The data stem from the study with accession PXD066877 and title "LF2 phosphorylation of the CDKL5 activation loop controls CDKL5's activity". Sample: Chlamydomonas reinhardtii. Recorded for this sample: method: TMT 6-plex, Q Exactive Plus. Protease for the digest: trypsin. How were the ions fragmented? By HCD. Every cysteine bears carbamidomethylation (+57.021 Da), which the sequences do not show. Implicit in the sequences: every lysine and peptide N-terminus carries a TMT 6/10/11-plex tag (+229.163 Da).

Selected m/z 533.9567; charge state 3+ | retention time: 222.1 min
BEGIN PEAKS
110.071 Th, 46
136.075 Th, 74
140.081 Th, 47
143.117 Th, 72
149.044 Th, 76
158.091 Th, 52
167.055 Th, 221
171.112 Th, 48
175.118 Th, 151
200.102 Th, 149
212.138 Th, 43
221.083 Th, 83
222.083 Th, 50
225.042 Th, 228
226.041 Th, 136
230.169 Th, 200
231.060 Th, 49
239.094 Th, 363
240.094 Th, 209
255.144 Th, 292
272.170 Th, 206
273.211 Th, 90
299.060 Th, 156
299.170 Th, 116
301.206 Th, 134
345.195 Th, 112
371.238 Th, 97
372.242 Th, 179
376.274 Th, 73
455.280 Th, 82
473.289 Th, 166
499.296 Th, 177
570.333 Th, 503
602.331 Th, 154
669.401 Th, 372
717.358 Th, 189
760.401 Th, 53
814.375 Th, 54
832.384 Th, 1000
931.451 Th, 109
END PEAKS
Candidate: AATEDDVVAQVPR
Estimated confidence: 0.99
Alternatives: none
Theoretical neutral mass: 1598.8467 Da
Precursor mass error: +1.0 ppm
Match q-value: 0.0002
Protein match: Uncharacterized protein (CHLRE_03g153700v5, A0A2K3DVV8)
Location: 176-188
Protein's organism: Chlamydomonas reinhardtii
Fragment ions: y1 +R (175.118) | y2 +P (272.170) | y3 +V (371.238) | y4 +Q (499.296) | y5 +A (570.333) | y6 +V (669.401) | b1 +A (301.206) | b2 +A (372.242) | b3 +T (473.289) | b4 +E (602.331) | b5 +D (717.358) | b6 +D (832.384) | b7 +V (931.451) | y1-NH3 (158.091) | y2-NH3 (255.144) | b3-H2O (455.280) | b6-H2O (814.375) | a1 (273.211) | internal-VA-CO (143.117) | internal-VA (171.112) | internal-AQ (200.102) | internal-DD (231.060) | internal-VAQ (299.170) | cleaved tag (230.169)